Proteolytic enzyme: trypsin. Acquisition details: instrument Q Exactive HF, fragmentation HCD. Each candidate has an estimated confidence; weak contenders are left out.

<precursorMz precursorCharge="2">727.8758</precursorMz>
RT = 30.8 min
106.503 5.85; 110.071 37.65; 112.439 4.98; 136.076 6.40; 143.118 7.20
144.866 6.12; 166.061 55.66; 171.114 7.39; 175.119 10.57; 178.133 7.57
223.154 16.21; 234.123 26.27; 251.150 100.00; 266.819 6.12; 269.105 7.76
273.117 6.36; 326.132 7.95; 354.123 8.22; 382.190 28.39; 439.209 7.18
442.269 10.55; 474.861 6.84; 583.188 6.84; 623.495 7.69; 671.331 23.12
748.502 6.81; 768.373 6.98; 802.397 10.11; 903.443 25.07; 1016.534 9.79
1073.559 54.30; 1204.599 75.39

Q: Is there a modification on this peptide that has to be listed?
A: No.

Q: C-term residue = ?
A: That is arginine (R).

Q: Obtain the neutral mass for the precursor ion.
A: The neutral mass is 1453.737 Da, from (m/z − 1.00728) × 2.

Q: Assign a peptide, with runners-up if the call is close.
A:
1. IHMGITAENIAER (0.99)

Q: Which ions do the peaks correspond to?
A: immonium H = 110.071, GI-CO internal = 143.118, GI internal = 171.114, y1 = 175.119, a2 = 223.154, b2 = 251.150, HM internal = 269.105, b3 = 382.190, b4 = 439.209, y12++ = 671.331, y7 = 802.397, y8 = 903.443, y9 = 1016.534, y10 = 1073.559, y11 = 1204.599

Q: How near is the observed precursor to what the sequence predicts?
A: The m/z should be 727.8747 in theory, so the error is +1.6 ppm.

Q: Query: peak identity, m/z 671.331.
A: The ion at m/z 671.331 is y12++, corresponding to the last 12 residues (HMGITAENIAER), charge 2+.

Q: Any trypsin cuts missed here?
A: It has none.

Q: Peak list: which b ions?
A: b2, b3 and b4.